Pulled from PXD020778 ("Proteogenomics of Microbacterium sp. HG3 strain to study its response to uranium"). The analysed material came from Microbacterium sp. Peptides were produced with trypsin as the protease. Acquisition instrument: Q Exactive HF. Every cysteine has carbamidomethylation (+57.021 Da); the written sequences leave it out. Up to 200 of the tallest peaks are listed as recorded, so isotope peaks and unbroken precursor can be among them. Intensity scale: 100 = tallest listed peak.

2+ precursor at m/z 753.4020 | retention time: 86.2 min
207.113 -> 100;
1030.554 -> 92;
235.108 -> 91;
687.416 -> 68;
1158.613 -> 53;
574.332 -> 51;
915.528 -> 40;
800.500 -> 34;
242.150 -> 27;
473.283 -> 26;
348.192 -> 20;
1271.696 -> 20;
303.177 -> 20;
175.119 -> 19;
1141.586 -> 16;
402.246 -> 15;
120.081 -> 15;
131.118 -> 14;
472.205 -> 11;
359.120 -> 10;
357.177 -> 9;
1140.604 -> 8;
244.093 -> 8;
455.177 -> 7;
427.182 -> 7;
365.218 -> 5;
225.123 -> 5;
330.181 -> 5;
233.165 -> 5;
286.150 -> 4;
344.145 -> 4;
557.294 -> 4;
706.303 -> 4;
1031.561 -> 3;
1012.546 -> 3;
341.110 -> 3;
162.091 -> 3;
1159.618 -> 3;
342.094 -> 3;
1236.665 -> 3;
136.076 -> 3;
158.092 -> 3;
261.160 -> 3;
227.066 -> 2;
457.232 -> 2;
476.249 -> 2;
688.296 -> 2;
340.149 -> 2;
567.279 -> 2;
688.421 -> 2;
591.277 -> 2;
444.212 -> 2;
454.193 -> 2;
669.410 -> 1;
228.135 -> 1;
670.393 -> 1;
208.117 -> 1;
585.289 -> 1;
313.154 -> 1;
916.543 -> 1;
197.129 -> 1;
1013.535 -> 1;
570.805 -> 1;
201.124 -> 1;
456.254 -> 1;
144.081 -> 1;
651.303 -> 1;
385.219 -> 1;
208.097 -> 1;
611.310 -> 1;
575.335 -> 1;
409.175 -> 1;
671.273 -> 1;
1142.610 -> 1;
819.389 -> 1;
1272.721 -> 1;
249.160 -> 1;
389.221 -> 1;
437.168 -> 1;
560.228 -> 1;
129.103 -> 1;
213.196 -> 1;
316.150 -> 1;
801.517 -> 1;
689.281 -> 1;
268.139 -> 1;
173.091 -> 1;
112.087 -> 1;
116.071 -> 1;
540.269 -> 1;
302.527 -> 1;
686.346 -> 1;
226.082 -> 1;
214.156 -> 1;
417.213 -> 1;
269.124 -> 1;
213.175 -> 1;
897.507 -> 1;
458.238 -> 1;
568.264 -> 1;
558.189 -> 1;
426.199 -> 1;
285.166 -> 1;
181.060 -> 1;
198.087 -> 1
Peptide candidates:
- SFLQDDILTAVQR (confidence 99%)
Modifications: none; Elemental formula: C66H108N18O22; Theoretical neutral mass: 1504.7886 Da; Mass error: +0.6 ppm; Explained intensity: 89%; Measured neutral mass: 1504.789 Da; Order not shown by the fragments: S1-F2
Peak labels: a2 = 207.113, y9 = 1030.554, b2 = 235.108, y6 = 687.416, y10 = 1158.613, y5 = 574.332, y8 = 915.528, y7 = 800.500, int LQ = 242.150, y4 = 473.283, b3 = 348.192, y11 = 1271.696, y2 = 303.177, y1 = 175.119, y10-NH3 = 1141.586, y3 = 402.246, imm. F = 120.081, int LQDD = 472.205, int QDD = 359.120, int LQD = 357.177, y10-H2O = 1140.604, int QD = 244.093, b3-H2O = 330.181, int FL-CO = 233.165, y2-NH3 = 286.150, int DDI = 344.145, b6 = 706.303, y9 M+1 = 1031.561, y9-H2O = 1012.546, y10 M+1 = 1159.618, y1-NH3 = 158.092, int FL = 261.160, int DDIL = 457.232, b4 = 476.249, b6-H2O = 688.296, y6 M+1 = 688.421, b5 = 591.277, y6-H2O = 669.410, int VQ = 228.135, y6-NH3 = 670.393, a2 M+1 = 208.117, y9-NH3 = 1013.535, y10-H2O^2 = 570.805, y4-NH3 = 456.254, y3-NH3 = 385.219, y5 M+1 = 575.335, b7 = 819.389, int FLQ = 389.221, b6-NH3 = 689.281, int TA = 173.091, imm. R-NH3 = 112.087, int LQ-CO = 214.156, int DDIL M+1 = 458.238, y2-H2O = 285.166